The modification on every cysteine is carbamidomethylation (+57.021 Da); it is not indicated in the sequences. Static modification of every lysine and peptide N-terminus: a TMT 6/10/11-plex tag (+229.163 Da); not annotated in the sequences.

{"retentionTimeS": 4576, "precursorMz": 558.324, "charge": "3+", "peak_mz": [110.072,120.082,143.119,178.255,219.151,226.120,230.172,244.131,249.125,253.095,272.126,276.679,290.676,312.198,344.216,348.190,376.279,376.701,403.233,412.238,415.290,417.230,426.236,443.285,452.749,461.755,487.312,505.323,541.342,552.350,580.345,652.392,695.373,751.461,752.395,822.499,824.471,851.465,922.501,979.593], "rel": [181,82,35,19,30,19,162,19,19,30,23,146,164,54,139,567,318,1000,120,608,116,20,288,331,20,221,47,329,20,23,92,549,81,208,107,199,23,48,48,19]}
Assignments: 110.072 (Imm-H), 120.082 (Imm-F), 230.172 (cleaved tag), 253.095 (int. HD), 272.126 (int. DGV), 290.676 (b3²⁺), 344.216 (b1), 348.190 (b4²⁺), 376.279 (y1), 376.701 (b5²⁺), 415.290 (a2), 417.230 (b6-H2O²⁺), 426.236 (b6²⁺), 443.285 (b2), 452.749 (b7-H2O²⁺), 461.755 (b7²⁺), 487.312 (y2-H2O), 505.323 (y2), 552.350 (a3), 580.345 (b3), 652.392 (y3), 695.373 (b4), 751.461 (y4), 752.395 (b5), 822.499 (y5), 851.465 (b6), 922.501 (b7)
Possible sequences:
* NVHDGVAVFEK	almost certain, 99%
Formula: C70[13C]8H123N17[15N]2O21; Monoisotopic mass: 1671.9350 Da; Share of listed intensity explained: 83%; Source protein: Iron-containing alcohol dehydrogenase (Dhaf_0514, B8FUT5); Taxon: Desulfitobacterium hafniense; Measured neutral mass: 1671.950 Da; Order not shown by the fragments: none

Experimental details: Source species: Desulfitobacterium hafniense DCB-2. Conditions of this sample: strain: DCB-2; material: cells; extract: OFF-Gel peptide fraction; fraction: 03. Protein cleavage by trypsin. For these measurements the instrument was Orbitrap Fusion Lumos and fragmentation was done by HCD.